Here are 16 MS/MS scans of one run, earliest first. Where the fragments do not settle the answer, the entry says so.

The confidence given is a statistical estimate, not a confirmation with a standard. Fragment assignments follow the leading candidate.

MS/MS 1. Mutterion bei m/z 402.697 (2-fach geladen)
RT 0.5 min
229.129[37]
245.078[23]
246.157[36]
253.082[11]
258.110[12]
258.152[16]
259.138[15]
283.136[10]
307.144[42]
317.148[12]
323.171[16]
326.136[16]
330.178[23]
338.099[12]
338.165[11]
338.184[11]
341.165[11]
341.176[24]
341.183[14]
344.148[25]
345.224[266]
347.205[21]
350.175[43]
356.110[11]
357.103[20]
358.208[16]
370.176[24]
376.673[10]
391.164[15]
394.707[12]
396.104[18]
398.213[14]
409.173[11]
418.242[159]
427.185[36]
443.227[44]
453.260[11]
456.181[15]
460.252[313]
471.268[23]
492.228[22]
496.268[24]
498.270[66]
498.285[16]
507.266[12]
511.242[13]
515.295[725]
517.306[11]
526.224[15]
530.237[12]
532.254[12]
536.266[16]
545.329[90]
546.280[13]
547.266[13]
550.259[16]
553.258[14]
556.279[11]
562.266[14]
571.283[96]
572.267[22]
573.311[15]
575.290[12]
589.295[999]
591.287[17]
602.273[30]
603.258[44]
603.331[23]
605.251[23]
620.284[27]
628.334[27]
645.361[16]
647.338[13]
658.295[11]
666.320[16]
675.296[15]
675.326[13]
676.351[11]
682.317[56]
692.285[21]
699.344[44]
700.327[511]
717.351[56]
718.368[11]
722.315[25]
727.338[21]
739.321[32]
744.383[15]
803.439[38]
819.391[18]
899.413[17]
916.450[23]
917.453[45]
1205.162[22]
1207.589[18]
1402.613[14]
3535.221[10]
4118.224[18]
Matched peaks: y2 +AR at 246.16 | y3 +V at 345.22 | y4 +D at 460.25 | y5 +E at 589.30 | y6 +Q at 717.35 | y2-17 at 229.13 | y4-17 at 443.23 | y5-18 at 571.28 | y5-17 at 572.27 | y6-18 at 699.34 | y6-17 at 700.33 | y6-18^2 at 350.18 | a3 at 317.15 | int ED at 245.08 | int QE at 258.11 | int EDV-18 at 326.14 | int EDV at 344.15
Rank 1: SQEDVAR
Confidence: very likely
Elemental formula: C31H53N11O14
Intensity explained: 51%
Residues whose order the peaks leave open: A6-R7

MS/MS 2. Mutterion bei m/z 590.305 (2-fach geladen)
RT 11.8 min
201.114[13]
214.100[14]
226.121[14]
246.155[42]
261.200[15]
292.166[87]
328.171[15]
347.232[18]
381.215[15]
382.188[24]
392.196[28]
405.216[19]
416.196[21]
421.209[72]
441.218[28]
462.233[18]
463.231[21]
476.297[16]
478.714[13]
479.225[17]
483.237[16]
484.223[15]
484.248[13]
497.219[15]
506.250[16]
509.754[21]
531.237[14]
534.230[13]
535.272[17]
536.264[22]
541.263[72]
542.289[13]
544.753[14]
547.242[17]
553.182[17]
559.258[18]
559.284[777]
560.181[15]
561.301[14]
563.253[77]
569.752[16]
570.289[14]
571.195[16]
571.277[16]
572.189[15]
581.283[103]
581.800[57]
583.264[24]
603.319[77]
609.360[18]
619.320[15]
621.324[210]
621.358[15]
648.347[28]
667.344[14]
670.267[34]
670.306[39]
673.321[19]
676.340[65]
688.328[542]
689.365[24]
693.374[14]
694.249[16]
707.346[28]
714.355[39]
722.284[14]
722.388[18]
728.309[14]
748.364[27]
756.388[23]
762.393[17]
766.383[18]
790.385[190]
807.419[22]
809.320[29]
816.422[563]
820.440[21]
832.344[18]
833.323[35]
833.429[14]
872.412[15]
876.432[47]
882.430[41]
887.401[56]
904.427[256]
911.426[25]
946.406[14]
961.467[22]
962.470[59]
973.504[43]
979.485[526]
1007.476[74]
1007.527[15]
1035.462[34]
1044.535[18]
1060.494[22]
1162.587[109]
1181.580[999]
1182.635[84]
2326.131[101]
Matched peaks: y2 +AR at 246.16 | y4 +SE at 462.23 | y5 +P at 559.28 | y6 +E at 688.33 | y7 +K at 816.42 | y8 +Y at 979.49 | b5 at 621.32 | y8-18 at 961.47 | b5-18 at 603.32 | int YK at 292.17 | int YKE at 421.21
Rank 1: SLYKEPSEAR
Confidence: near certain
Elemental formula: C51H82N14O18
Intensity explained: 44%
Residues whose order the peaks leave open: S1-L2, S7-E8, A9-R10

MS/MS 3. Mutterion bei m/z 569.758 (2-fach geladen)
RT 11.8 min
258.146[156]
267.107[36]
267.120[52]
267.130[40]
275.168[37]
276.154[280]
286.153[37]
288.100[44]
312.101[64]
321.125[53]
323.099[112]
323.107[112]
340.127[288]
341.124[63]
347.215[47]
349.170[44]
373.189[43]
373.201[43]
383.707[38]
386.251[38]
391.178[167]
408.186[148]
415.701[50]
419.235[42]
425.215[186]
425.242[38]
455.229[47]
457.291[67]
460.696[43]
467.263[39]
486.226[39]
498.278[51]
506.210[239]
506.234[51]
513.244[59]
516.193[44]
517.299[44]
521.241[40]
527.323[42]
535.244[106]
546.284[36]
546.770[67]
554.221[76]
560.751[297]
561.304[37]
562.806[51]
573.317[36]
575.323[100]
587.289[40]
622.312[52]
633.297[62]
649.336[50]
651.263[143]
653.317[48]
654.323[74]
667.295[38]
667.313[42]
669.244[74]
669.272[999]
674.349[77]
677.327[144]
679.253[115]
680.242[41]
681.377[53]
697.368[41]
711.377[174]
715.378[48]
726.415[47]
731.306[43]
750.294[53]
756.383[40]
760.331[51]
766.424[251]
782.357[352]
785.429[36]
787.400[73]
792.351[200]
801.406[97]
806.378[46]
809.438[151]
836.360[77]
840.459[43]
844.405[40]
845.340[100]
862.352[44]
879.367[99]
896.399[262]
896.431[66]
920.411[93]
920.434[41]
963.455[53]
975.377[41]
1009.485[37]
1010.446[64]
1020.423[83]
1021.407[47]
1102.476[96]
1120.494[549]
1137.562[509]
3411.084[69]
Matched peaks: y2 +EK at 276.15 | y3 +D at 391.18 | y4 +D at 506.21 | y5 +Y at 669.27 | y6 +I at 782.36 | y7 +N at 896.40 | y8 +N at 1010.45 | b5 at 633.30 | y2-18 at 258.15 | y5-18 at 651.26 | y7-17 at 879.37 | b3-17 at 340.13 | b6-17 at 731.31 | b7-18 at 845.34 | b8-17 at 975.38 | precursor-18^2 at 560.75
Rank 1: QNNIYDDEK
Confidence: near certain
Elemental formula: C47H71N13O20
Intensity explained: 36%
Residues whose order the peaks leave open: E8-K9

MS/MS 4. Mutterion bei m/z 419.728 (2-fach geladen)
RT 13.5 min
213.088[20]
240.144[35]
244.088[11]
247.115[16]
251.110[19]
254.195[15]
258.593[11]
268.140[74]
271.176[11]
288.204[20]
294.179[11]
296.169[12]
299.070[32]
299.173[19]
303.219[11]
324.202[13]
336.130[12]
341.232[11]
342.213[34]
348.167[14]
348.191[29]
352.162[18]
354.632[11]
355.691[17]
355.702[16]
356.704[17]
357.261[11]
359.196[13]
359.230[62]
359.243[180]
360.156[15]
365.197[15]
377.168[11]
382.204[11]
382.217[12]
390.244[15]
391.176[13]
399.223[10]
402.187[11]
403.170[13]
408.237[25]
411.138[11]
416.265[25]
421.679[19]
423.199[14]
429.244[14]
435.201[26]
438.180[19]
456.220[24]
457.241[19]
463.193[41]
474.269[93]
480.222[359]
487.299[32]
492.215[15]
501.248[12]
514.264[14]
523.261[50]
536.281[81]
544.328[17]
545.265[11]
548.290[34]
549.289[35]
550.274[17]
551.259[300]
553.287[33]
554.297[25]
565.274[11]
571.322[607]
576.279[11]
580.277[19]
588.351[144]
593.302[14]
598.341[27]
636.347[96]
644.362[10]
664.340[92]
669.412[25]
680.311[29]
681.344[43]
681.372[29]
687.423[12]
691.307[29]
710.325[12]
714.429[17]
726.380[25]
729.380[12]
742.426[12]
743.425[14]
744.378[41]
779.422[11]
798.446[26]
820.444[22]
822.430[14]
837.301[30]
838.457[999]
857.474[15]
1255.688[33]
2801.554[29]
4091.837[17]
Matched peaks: y2 +IR at 288.20 | y3 +A at 359.24 | y4 +D at 474.27 | y5 +P at 571.32 | b2 +[Gln->pyro-Glu]-QR at 268.14 | b3 +P at 365.20 | b4 +D at 480.22 | b5 +A at 551.26 | b6 +I at 664.34 | y2-17 at 271.18 | y3-18 at 341.23 | y3-17 at 342.21 | y4-17 at 457.24 | y5-17 at 554.30 | y6-17^2 at 355.70 | b3-17 at 348.17 | b4-17 at 463.19 | a2 at 240.14 | a5 at 523.26 | a6 at 636.35 | precursor at 838.46 | int PD at 213.09
Rank 1: [Gln->pyro-Glu]-QRPDAIR
Confidence: very likely
Elemental formula: C35H59N13O11
Intensity explained: 65%
Residues whose order the peaks leave open: Q1-R2

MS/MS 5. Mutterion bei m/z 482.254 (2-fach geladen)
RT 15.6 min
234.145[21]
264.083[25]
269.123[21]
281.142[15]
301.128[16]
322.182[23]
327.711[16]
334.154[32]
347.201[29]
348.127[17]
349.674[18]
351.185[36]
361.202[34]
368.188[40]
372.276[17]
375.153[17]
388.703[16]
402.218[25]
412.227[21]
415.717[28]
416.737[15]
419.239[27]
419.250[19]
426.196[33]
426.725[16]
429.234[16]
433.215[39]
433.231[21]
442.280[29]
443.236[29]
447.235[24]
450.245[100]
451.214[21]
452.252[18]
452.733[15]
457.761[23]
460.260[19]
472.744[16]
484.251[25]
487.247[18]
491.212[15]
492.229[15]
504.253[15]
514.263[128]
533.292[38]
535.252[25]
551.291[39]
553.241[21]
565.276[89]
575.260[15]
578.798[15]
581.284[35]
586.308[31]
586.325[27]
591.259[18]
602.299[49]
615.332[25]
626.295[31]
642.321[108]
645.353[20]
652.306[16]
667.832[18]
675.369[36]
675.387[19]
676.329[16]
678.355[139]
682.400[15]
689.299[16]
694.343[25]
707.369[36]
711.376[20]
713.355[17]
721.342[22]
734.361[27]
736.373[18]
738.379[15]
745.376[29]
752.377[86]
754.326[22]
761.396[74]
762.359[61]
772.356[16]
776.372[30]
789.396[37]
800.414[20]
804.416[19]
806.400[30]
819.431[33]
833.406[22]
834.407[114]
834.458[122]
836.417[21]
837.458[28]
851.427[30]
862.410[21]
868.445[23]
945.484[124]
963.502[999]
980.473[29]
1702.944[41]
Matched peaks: y2 +FR at 322.18 | y3 +Q at 450.25 | y4 +D at 565.28 | y5 +L at 678.36 | y6 +R at 834.46 | b4 at 514.26 | b5 +Q at 642.32 | b6 +F at 789.40 | y3-17 at 433.22 | b2-17 at 269.12 | b6-17 at 772.36 | a6 at 761.40 | precursor at 963.50
Rank 1: ERLDQFR
Confidence: very likely
Elemental formula: C41H66N14O13
Intensity explained: 45%
Residues whose order the peaks leave open: none

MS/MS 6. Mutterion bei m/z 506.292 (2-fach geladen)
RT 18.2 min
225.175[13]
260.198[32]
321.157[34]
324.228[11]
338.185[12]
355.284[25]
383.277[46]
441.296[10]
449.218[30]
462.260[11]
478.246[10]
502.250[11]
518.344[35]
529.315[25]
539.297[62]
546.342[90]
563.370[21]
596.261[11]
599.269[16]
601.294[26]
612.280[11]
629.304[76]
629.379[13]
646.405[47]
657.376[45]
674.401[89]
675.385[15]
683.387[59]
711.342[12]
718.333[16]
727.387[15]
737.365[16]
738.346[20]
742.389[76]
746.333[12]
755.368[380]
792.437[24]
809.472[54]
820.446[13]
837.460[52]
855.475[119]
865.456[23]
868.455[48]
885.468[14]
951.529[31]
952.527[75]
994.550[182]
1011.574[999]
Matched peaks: y2 +YR at 338.19 | y4 +YQ at 629.30 | y5 +I at 742.39 | y6 +L at 855.48 | b3 +RLI at 383.28 | b4 +Y at 546.34 | b5 +Q at 674.40 | b6 +Y at 837.46 | y2-17 at 321.16 | y3-17 at 449.22 | y4-17 at 612.28 | b4-17 at 529.32 | b5-17 at 657.38 | a3 at 355.28 | a4 at 518.34 | a5 at 646.41 | a6 at 809.47 | precursor at 1011.57
Rank 1: RLIYQYR
Confidence: toss-up
Alternatives: RLIQYYR [long shot]
The peaks leave doubt about the order of one residue pair.

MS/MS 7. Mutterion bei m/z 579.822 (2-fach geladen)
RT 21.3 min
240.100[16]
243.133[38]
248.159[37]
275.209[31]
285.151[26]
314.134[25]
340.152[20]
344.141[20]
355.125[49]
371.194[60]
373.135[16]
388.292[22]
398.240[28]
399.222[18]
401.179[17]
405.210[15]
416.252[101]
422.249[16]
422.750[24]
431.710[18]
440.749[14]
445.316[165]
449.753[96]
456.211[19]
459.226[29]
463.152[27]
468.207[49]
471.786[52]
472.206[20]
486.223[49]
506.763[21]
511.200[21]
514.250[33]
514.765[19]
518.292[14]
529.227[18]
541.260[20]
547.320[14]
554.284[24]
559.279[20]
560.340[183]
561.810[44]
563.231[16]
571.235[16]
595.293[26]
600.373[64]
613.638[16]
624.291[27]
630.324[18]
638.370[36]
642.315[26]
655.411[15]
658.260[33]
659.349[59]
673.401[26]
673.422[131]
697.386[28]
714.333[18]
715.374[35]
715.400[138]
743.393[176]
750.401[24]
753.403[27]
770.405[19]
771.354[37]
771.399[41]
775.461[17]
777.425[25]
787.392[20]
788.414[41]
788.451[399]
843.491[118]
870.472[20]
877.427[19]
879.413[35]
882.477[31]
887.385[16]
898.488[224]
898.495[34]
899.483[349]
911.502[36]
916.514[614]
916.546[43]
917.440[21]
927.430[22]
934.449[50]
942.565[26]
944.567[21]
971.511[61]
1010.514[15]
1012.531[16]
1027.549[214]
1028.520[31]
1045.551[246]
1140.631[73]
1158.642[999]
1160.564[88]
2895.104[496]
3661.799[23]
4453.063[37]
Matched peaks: y2 +KK at 275.21 | y3 +L at 388.29 | y4 +G at 445.32 | y5 +D at 560.34 | y6 +I at 673.42 | y7 +D at 788.45 | y8 +Q at 916.51 | y9 +E at 1045.55 | b2 +LE at 243.13 | b3 +Q at 371.19 | b4 +D at 486.22 | b6 +ID at 714.33 | b7 +G at 771.35 | b9 +LK at 1012.53 | b9^2 at 506.76 | y6-18 at 655.41 | y8-18 at 898.50 | y8-17 at 899.48 | y8-18^2 at 449.75 | y9-18 at 1027.55 | y9-17 at 1028.52 | y9-17^2 at 514.77 | b4-18 at 468.21 | precursor at 1158.64 | int EQD-18 at 355.13 | int EQD at 373.14 | int IDGL at 399.22 | int QDID at 472.21
Rank 1: LEQDIDGLKK
Confidence: near certain
Elemental formula: C50H87N13O18
Intensity explained: 56%
Residues whose order the peaks leave open: none

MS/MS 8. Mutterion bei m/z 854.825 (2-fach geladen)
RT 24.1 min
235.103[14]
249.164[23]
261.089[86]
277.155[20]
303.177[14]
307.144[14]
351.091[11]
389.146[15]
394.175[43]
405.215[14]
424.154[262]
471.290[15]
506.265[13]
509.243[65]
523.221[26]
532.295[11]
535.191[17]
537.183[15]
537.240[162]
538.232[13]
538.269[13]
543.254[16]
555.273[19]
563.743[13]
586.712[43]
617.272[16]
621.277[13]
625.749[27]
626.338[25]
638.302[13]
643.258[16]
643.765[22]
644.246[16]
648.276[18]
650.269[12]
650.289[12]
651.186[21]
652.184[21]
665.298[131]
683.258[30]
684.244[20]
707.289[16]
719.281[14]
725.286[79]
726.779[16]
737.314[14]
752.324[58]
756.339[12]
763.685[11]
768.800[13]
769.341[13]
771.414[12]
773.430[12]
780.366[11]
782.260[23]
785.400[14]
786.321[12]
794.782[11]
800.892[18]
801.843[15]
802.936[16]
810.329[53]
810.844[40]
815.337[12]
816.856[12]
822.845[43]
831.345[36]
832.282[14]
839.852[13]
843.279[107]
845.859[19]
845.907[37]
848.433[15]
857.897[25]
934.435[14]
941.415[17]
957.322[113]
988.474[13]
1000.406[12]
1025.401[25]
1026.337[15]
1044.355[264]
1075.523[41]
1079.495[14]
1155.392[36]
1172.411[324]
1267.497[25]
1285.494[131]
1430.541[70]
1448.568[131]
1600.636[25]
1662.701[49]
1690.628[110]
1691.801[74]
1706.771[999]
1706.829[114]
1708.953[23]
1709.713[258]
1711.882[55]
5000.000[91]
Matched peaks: y2 +C[Carbamidomethyl]K at 307.14 | y3 +S at 394.18 | y6 +C[Carbamidomethyl]C[Carbamidomethyl]E at 843.28 | y7 +N at 957.32 | b4 at 523.22 | b6 +QT at 752.32
Rank 1: MDYIQTNC[Carbamidomethyl]C[Carbamidomethyl]ESC[Carbamidomethyl]K
Confidence: very likely
Elemental formula: C66H105N19O26S4
Intensity explained: 7%
Residues whose order the peaks leave open: M1-I4, Q5-T6, C8-E10, C12-K13

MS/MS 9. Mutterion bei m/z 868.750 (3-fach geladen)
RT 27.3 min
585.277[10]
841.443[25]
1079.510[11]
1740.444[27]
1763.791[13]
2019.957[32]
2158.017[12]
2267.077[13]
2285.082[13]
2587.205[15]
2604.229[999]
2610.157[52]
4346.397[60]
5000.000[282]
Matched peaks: y17 at 2019.96 | y19 +QH at 2285.08 | b5 at 585.28 | y19-18 at 2267.08
Rank 1: GYVQHGIYQNYAEHEPETAIER
Confidence: toss-up

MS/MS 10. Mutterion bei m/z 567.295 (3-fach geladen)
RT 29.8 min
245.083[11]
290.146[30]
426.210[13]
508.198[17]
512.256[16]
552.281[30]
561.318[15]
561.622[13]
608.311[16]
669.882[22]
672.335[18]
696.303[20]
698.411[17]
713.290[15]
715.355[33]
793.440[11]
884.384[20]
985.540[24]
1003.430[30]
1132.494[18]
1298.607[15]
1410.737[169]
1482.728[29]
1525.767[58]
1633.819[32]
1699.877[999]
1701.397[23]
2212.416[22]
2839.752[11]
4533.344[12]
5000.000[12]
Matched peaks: y2 +DR at 290.15 | y6 at 715.36 | y12^2 at 672.34 | b9 at 985.54 | b13 at 1410.74 | b14 +D at 1525.77 | y8-17 at 884.38 | y13-17 at 1482.73 | precursor-17^3 at 561.62 | precursor at 1699.88 | int GRPD at 426.21
Rank 1: SLREVLTGEGRPDDR
Confidence: very likely
Elemental formula: C69H118N24O26
Intensity explained: 79%
Protein: EF-hand domain-containing protein (BJG266_LOCUS18915, A0A814N1D9)
Residues whose order the peaks leave open: S1-R3, E4-E9, G10-D13

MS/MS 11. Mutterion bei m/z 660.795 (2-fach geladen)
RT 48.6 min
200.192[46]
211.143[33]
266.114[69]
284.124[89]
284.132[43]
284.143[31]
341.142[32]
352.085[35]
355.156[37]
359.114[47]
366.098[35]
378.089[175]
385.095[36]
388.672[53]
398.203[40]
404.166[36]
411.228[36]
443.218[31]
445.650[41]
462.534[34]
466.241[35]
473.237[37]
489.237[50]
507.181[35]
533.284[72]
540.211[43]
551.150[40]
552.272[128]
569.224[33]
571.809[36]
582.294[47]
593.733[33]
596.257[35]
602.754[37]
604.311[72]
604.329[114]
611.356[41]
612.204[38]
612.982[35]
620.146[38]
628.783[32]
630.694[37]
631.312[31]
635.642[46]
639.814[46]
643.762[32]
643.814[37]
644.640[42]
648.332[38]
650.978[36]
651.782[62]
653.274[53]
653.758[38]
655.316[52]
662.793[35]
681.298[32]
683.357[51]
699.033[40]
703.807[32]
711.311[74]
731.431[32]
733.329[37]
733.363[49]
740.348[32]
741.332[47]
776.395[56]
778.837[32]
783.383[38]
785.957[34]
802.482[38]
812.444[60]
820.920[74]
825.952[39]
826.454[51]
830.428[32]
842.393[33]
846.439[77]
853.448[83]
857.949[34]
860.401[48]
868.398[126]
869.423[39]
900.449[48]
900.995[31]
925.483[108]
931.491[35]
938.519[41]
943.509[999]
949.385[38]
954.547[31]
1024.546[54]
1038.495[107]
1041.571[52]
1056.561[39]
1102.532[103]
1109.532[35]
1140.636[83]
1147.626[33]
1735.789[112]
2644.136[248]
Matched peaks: y4 at 533.28 | y5 +A at 604.33 | y6 +E at 733.36 | y7 +L at 846.44 | y8 +P at 943.51 | y9^2 +C[Carbamidomethyl] at 552.27 | b3 +C[Carbamidomethyl]GC[Carbamidomethyl] at 378.09 | y8-18 at 925.48 | precursor-18^2 at 651.78
Rank 1: C[Carbamidomethyl]GC[Carbamidomethyl]PLEALNMR
Confidence: very likely
Elemental formula: C52H89N17O17S3
Intensity explained: 29%
Residues whose order the peaks leave open: C1-G2, L8-R11

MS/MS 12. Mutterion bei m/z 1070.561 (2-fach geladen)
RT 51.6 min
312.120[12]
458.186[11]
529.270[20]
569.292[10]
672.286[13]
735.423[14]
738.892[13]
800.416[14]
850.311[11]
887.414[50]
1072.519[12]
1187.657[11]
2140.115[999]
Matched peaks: b4 at 458.19 | b6 +VD at 672.29 | b8 +SK at 887.41 | b3-17 at 312.12 | precursor at 2140.12
Rank 1: VNDEVDSKPVSITVNADIPK
Confidence: toss-up

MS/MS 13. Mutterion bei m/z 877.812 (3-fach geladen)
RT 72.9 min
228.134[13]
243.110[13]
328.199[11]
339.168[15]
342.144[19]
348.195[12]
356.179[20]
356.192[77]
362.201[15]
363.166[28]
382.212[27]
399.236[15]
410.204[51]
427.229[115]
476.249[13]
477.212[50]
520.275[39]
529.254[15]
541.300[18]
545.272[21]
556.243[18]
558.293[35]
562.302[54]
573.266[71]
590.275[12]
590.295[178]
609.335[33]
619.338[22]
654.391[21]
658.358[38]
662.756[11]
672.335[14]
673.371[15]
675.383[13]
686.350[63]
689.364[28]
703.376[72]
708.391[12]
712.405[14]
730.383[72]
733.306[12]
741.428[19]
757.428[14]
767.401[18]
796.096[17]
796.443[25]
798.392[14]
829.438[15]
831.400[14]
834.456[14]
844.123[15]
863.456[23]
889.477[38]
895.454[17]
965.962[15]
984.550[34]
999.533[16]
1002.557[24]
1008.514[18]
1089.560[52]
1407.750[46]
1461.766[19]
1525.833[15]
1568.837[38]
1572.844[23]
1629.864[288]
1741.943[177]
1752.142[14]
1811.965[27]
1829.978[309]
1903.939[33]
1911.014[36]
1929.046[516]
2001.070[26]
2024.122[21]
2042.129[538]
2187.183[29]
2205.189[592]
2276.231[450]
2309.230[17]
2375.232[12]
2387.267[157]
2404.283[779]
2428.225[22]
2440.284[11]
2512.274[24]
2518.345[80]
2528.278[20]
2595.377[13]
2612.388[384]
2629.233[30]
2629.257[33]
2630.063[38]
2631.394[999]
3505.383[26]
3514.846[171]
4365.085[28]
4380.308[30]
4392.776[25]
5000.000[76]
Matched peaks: y3 +TNK at 362.20 | y18 at 1929.05 | y19 +I at 2042.13 | y20 +Y at 2205.19 | y21 +A at 2276.23 | y22 +Q at 2404.28 | y23 +N at 2518.35 | b2 +LN at 228.13 | b3 +Q at 356.19 | b4 +A at 427.23 | b5 +Y at 590.30 | b6 +I at 703.38 | y19-18 at 2024.12 | y20-18 at 2187.18 | y22-17 at 2387.27 | b3-17 at 339.17 | b4-17 at 410.20 | b5-17 at 573.27 | b6-17 at 686.35 | a3 at 328.20 | a4 at 399.24 | a5 at 562.30 | a6 at 675.38 | int NQ at 243.11 | int QAY at 363.17 | int QAYI at 476.25 | int NQAY at 477.21
Rank 1: LNQAYIISIGINQKPEM[Oxidation]LVGATNK
Confidence: very likely
Elemental formula: C116H195N31O36S
Intensity explained: 51%
Residues whose order the peaks leave open: I7-A21, T22-K24

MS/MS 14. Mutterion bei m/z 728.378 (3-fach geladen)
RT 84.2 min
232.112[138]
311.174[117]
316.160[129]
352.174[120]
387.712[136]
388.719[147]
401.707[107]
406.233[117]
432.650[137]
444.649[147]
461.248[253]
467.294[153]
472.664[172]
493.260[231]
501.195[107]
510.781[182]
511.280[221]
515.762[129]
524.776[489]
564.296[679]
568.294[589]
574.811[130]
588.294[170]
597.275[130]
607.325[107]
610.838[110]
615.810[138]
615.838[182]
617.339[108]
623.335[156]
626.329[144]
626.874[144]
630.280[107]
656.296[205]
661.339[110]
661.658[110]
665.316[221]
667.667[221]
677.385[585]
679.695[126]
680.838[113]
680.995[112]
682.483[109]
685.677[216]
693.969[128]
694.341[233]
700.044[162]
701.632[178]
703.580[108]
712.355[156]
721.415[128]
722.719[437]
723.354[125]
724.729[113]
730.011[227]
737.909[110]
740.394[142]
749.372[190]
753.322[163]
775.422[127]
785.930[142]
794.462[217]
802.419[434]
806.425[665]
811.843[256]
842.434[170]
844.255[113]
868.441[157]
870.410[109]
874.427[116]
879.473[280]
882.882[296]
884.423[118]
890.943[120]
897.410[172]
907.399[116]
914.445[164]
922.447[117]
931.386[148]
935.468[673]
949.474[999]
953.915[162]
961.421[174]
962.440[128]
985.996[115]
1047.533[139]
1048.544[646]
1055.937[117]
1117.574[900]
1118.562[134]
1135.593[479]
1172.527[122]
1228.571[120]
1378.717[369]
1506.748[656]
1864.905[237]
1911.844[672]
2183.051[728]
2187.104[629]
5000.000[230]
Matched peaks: nothing assigned
Rank 1: no reliable match

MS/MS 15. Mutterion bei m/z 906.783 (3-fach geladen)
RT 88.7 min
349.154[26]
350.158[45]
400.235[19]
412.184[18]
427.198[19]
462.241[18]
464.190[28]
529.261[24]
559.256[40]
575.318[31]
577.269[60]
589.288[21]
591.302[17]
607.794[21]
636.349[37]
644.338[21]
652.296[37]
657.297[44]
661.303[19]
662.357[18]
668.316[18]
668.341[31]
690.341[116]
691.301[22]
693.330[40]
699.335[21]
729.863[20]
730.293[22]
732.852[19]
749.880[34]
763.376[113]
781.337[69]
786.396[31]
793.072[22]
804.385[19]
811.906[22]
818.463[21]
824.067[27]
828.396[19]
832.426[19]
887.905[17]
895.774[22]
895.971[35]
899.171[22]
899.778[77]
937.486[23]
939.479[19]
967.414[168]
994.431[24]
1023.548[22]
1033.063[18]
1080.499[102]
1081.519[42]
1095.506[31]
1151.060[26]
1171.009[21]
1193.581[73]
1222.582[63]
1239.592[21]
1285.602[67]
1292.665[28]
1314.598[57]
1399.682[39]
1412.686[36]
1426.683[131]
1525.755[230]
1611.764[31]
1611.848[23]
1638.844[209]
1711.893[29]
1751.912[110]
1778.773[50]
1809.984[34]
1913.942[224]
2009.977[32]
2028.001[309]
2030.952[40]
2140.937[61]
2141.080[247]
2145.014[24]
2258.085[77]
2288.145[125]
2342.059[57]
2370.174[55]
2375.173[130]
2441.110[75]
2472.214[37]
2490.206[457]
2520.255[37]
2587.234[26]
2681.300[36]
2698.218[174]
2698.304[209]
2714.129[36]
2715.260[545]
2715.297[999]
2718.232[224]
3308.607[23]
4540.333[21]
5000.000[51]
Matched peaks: y3 +QPR at 400.24 | y5 +HV at 636.35 | y14 at 1711.89 | y16 +SD at 1913.94 | y17 +N at 2028.00 | y18 +L at 2141.08 | y19 +F at 2288.15 | y20 +S at 2375.17 | y21 +D at 2490.21 | y17-18 at 2009.98 | y21-18 at 2472.21 | b20-18^2 at 1151.06
Rank 1: DIDSFLNSDAIAETYWQLHVQPR
Confidence: long shot

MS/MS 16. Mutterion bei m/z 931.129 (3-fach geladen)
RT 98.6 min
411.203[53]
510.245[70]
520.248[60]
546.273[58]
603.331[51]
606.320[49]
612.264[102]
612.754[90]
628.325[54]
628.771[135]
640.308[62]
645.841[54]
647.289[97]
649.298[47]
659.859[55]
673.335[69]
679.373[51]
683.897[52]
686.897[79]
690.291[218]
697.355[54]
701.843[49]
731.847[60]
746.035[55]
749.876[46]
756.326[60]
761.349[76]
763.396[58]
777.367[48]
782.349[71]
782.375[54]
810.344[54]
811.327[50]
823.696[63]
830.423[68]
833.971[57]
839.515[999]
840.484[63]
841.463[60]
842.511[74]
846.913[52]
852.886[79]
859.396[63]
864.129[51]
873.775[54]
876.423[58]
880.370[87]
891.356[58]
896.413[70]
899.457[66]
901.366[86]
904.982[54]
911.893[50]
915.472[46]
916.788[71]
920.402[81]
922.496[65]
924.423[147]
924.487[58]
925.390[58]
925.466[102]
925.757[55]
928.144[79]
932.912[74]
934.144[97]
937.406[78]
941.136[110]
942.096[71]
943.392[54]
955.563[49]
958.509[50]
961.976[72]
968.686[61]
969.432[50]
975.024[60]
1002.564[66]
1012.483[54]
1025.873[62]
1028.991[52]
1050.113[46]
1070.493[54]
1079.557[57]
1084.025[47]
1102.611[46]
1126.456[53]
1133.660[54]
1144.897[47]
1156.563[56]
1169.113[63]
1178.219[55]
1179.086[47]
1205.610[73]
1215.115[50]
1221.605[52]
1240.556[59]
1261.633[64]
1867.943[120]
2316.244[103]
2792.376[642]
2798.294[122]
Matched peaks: y8 at 839.52 | b5 at 647.29 | b6 +Y at 810.34 | b9 +NSD at 1126.46 | y22-18^2 at 1169.11 | a6 at 782.35 | precursor-17^3 at 925.47
Rank 1: FC[Carbamidomethyl]EPLYNSDPVGMLESIPGLINAVR
Confidence: toss-up

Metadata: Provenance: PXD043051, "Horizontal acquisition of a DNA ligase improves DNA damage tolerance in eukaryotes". Sampled organism(s): Adineta vaga. Digest: trypsin. MS/MS acquired on timsTOF Pro.